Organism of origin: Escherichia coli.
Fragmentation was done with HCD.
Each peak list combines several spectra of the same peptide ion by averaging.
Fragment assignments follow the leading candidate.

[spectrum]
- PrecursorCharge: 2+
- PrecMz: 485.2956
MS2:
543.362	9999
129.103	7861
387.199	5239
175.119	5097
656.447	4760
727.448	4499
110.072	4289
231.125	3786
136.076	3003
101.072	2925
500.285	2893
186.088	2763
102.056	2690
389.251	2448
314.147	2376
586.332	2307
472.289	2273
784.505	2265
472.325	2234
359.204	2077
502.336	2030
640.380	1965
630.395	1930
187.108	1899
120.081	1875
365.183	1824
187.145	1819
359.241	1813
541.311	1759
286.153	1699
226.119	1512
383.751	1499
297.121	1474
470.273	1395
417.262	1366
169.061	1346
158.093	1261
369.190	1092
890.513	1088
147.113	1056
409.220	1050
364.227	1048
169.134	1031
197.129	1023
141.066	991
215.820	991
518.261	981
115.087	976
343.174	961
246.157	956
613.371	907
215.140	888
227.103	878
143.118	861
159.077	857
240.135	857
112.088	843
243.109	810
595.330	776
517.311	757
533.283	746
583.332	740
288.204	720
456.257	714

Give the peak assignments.
101.072 (imm. Q) | 112.088 (imm. R-NH3) | 158.093 (a2) | 169.061 (b2-NH3) | 175.119 (y1) | 186.088 (b2) | 246.157 (y2) | 286.153 (a3) | 297.121 (b3-NH3) | 314.147 (b3) | 359.241 (y3) | 409.220 (b4-H2O) | 472.325 (y4) | 543.362 (y5) | 656.447 (y6) | 784.505 (y7)

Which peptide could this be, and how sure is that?
ANQIAILAR (firm)

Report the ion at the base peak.
The ion observed at m/z 543.362 is y5. It represents the last 5 residues (AILAR), charge 1+.

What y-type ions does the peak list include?
y1, y2, y3, y4, y5, y6 and y7.

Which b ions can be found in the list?
b2 and b3.